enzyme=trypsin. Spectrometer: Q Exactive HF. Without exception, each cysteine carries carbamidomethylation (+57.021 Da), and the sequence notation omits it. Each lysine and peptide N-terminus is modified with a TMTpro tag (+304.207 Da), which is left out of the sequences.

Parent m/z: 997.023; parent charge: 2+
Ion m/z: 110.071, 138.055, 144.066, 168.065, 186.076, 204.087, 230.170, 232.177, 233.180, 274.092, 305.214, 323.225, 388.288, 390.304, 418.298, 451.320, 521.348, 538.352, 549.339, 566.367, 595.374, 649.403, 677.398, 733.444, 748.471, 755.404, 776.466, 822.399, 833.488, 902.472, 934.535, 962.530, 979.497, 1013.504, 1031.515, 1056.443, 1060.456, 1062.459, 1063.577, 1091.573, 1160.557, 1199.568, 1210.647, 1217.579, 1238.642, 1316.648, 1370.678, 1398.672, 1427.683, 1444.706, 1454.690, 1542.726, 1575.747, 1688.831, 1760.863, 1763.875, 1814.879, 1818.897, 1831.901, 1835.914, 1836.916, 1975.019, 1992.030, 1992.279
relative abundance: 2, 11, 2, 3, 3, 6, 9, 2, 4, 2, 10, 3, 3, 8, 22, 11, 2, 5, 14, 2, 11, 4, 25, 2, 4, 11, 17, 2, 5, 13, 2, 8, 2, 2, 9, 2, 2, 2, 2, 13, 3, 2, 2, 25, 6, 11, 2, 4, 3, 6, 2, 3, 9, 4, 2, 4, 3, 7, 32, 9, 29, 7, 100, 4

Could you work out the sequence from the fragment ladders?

Given a precursor m/z of 997.023 and a charge of 2+, the neutral mass equals 1992.031 Da.

y ladder, starting at 19.018 for water plus a proton, read from the C-terminus:
y1 451.320: +432.302 = K(+304.21)
y2 538.352: +87.032 = S
y3 595.374: +57.022 = G
y4 755.404: +160.030 = C(+57.02)
y5 902.472: +147.068 = F
y6 1031.515: +129.043 = E
y7 1160.557: +129.042 = E
y8 1217.579: +57.022 = G
y9 1316.648: +99.069 = V
y10 1444.706: +128.058 = Q
y11 1575.747: +131.041 = M
Remaining mass between the last y ion and MH+: 417.29 = L/I with the terminal +304.21

With a proton (1.007) as the starting point, the b ladder from the N-terminus reads:
b1 418.298: +417.291 = L/I with the terminal +304.21
b2 549.339: +131.041 = M
b3 677.398: +128.059 = Q
b4 776.466: +99.068 = V
b5 833.488: +57.022 = G
b6 962.530: +129.042 = E
b7 1091.573: +129.043 = E
b8 1238.642: +147.069 = F
b9 1398.672: +160.030 = C(+57.02)
b11 1542.726: +144.054 = a gap that fits G + S (order open)
From: last b ion; to: whole peptide (MH+ - H2O); difference: 432.30 = K(+304.21)

Sequence matched: LMQVGEEFCGSK (theoretical mass 1992.031 Da). These steps cannot tell L from I.

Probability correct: 99%
Assigned peaks: 451.320 (y(1)), 538.352 (y(2)), 595.374 (y(3)), 755.404 (y(4)), 902.472 (y(5)), 1031.515 (y(6)), 1160.557 (y(7)), 1217.579 (y(8)), 1316.648 (y(9)), 1444.706 (y(10)), 1575.747 (y(11)), 418.298 (b(1)), 549.339 (b(2)), 677.398 (b(3)), 776.466 (b(4)), 833.488 (b(5)), 962.530 (b(6)), 1091.573 (b(7)), 1238.642 (b(8)), 1398.672 (b(9)), 1542.726 (b(11)), 1013.504 (y(6)-18), 1199.568 (y(8)-18), 1427.683 (y(10)-17), 390.304 (a(1)), 521.348 (a(2)), 649.403 (a(3)), 748.471 (a(4)), 934.535 (a(6)), 1063.577 (a(7)), 1210.647 (a(8)), 1370.678 (a(9)), 305.214 (intact tag)